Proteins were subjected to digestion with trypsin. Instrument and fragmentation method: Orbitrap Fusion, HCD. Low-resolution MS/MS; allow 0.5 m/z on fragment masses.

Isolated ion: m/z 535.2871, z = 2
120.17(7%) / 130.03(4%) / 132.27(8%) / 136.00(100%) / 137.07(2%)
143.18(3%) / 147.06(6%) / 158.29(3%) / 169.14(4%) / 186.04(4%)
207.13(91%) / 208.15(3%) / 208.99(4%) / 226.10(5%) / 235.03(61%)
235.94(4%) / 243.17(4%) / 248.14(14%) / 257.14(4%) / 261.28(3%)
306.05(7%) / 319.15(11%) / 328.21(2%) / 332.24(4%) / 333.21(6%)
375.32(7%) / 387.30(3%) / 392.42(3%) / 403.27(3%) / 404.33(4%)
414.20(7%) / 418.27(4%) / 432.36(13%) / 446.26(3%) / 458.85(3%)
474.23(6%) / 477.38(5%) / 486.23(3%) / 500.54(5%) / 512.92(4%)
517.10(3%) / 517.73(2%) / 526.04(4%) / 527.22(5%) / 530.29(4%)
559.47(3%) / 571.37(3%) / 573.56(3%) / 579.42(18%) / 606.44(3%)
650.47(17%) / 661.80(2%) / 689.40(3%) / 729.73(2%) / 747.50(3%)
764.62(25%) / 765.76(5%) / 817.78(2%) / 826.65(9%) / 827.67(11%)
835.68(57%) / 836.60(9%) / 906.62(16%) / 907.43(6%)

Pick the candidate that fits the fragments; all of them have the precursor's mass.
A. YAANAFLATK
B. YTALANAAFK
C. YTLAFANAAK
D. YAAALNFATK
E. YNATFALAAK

Choose A, YAANAFLATK.

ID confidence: 0.99
Ions assigned: imm. F (120.17); y1 (147.06); a2 (207.13); b2 (235.03); y2 (248.14); y3 (319.15); b4-NH3 (403.27); y4 (432.36); b5-NH3 (474.23); y5 (579.42); y6 (650.47); y7-NH3 (747.50); y7 (764.62); y7 13C (765.76); y8 (835.68); y8 13C (836.60); y9 (906.62); y9 13C (907.43)